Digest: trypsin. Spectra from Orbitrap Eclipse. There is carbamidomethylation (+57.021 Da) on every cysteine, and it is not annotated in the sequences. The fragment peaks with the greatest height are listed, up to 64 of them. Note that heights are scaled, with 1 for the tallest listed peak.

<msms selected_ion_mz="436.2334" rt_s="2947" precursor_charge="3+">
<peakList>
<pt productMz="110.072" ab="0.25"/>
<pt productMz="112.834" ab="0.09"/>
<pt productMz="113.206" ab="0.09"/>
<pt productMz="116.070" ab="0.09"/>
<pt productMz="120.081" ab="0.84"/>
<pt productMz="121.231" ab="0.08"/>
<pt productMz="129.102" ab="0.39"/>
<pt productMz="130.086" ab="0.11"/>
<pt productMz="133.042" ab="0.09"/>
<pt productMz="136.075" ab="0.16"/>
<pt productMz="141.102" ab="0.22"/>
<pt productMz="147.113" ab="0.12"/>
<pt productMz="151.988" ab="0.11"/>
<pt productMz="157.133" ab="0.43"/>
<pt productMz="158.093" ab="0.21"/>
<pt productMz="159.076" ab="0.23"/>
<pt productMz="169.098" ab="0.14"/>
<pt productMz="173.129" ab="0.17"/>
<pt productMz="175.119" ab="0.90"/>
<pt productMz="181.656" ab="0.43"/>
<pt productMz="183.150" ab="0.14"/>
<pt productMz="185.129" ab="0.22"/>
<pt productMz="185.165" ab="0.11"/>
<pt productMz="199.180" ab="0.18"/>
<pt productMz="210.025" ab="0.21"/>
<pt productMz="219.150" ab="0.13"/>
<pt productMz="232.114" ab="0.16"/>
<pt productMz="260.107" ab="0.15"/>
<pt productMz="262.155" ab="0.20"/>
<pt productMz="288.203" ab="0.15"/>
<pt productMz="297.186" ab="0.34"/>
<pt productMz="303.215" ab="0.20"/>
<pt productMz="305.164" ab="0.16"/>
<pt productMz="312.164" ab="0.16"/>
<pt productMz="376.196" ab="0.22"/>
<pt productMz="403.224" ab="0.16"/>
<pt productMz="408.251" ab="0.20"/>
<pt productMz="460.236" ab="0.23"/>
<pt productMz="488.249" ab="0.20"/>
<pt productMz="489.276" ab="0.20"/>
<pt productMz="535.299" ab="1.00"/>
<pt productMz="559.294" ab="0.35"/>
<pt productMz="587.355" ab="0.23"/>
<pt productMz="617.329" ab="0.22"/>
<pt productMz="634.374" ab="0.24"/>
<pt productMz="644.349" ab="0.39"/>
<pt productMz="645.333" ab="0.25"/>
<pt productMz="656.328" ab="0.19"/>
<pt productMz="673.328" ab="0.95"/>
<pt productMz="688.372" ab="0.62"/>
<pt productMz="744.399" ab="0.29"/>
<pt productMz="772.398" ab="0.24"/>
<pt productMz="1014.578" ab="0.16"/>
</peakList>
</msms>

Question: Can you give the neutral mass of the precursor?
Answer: Neutral mass: 1305.678 Da; formula: (m/z − 1.00728) × 3.

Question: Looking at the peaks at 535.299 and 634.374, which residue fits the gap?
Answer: The interval measures 99.075 and matches valine (V), residue mass 99.068.

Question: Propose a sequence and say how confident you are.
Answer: TRTEANVVNFR
How sure: confident

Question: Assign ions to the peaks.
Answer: 535.299 (y4), 673.328 (b6), 175.119 (y1), 120.081 (imm. F), 559.294 (b5), 744.399 (a7), 645.333 (a6), 634.374 (y5), 772.398 (b7), 158.093 (y1-NH3), 488.249 (b4), 305.164 (y2-NH3)

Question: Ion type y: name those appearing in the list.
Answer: y1, y4 and y5.

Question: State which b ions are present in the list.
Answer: b4, b5, b6 and b7.

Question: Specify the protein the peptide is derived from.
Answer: Leucine--tRNA ligase (leuS, P9WFV1), residues 136 to 146.